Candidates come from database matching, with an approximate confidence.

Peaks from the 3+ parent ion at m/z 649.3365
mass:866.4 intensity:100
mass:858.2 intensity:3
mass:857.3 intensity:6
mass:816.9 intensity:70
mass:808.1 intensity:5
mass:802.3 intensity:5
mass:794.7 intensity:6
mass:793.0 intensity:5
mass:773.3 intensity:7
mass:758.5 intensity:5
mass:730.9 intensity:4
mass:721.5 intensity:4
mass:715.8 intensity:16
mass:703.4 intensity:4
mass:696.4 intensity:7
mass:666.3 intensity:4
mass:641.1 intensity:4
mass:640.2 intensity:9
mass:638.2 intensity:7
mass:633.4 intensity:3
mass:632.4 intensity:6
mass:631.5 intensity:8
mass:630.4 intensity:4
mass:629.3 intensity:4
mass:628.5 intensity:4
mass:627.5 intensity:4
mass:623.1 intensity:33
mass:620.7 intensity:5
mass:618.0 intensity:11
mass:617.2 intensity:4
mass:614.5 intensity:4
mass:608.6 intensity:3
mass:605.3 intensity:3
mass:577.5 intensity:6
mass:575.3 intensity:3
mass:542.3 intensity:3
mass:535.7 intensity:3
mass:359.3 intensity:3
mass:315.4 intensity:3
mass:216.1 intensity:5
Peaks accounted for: 359.3 [y3 +ALR], 715.8 [y13 2+], 816.9 [y15 2+ +SD], 866.4 [y16 2+ +V], 216.1 [b2 +SK], 630.4 [b6]
Assignment: SKVSDLTQAANKN(deam)NDALR
Reliability: 35%
Other possibilities: SKVSDLTQAANKNN(deam)DALR, probability 30%; SKVSDLTQAAN(deam)KNNDALR, probability 10%; SKVSDLTQ(deam)AANKNNDALR, probability 5%
Organism: Mus musculus | Precursor neutral mass: 1944.988 Da

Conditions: The biological material was derived from Mus musculus. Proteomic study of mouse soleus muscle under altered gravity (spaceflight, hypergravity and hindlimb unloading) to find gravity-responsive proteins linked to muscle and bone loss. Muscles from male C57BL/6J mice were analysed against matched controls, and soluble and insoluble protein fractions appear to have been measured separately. Sample details: strain: C57BL/6J; material: soleus muscle; treatment: hypergravity. Proteins were digested with trypsin. The peptides were measured on LTQ Orbitrap Elite. Fragment masses are of low resolution, good to about 0.5 m/z.